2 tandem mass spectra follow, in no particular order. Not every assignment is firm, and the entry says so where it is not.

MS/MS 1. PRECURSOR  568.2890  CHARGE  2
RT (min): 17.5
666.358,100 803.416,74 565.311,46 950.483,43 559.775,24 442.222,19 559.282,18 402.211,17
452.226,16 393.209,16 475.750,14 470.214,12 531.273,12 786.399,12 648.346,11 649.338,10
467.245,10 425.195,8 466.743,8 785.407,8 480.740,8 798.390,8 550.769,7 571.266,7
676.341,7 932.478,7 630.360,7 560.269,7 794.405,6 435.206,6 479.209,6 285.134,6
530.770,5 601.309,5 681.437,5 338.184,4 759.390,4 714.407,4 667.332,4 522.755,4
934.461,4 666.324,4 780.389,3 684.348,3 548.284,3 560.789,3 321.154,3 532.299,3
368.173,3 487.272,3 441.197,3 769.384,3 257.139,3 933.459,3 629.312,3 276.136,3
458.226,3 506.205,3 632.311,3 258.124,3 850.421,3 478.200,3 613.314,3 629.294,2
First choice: GQFHTLNYR
P(correct): 0.75
Peak assignments: internal FH-CO 257.139 | internal QF 276.136 | internal FH 285.134 | y2-NH3 321.154 | y2 338.184 | y6-H2O^2+ 393.209 | y6^2+ 402.211 | y3-NH3 435.206 | a4 442.222 | y3 452.226 | y7-H2O^2+ 466.743 | b4 470.214 | y7^2+ 475.750 | y8-H2O^2+ 530.770 | y4-NH3 548.284 | precursor-H2O^2+ 559.282 | precursor-NH3^2+ 559.775 | y4 565.311 | b5 571.266 | y5-H2O 648.346 | y5-NH3 649.338 | y5 666.358 | b6 684.348 | b7-H2O 780.389 | y6-H2O 785.407 | y6-NH3 786.399 | b7 798.390 | y6 803.416 | y7-H2O 932.478 | y7-NH3 933.459 | y7 950.483

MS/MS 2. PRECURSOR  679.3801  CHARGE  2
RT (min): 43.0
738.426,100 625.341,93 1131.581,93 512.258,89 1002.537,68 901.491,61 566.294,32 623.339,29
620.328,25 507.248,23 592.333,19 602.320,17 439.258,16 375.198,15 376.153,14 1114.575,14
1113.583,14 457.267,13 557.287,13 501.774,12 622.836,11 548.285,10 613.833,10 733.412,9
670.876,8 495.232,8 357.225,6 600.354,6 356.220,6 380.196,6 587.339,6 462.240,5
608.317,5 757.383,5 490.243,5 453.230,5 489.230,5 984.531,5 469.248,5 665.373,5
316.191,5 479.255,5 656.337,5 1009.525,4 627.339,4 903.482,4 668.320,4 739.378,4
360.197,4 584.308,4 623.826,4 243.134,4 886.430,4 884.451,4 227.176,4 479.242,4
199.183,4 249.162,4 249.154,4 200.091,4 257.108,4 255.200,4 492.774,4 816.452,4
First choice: LIETYIIHEAR
P(correct): 0.75
Peak assignments: a2 199.183 | b2 227.176 | internal IE 243.134 | b3 356.220 | y3 375.198 | internal IHE 380.196 | b4-H2O 439.258 | b4 457.267 | y8-H2O^2+ 492.774 | y4-NH3 495.232 | y8^2+ 501.774 | internal IETY 507.248 | y4 512.258 | y9-H2O^2+ 557.287 | y9^2+ 566.294 | a5 592.333 | b5-H2O 602.320 | y5-NH3 608.317 | y10-H2O^2+ 613.833 | b5 620.328 | y10^2+ 622.836 | y5 625.341 | b6 733.412 | y6 738.426 | y7-NH3 884.451 | y7 901.491 | y8-H2O 984.531 | y8 1002.537 | y9-H2O 1113.583 | y9 1131.581

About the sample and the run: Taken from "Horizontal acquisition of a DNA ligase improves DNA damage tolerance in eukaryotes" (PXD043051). Taxon: Adineta vaga. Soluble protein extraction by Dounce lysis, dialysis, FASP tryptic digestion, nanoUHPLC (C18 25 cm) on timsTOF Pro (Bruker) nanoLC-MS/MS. Recorded for this sample: material: whole animal soluble protein extract. Proteolytic enzyme: trypsin. Note that the instrument was timsTOF Pro.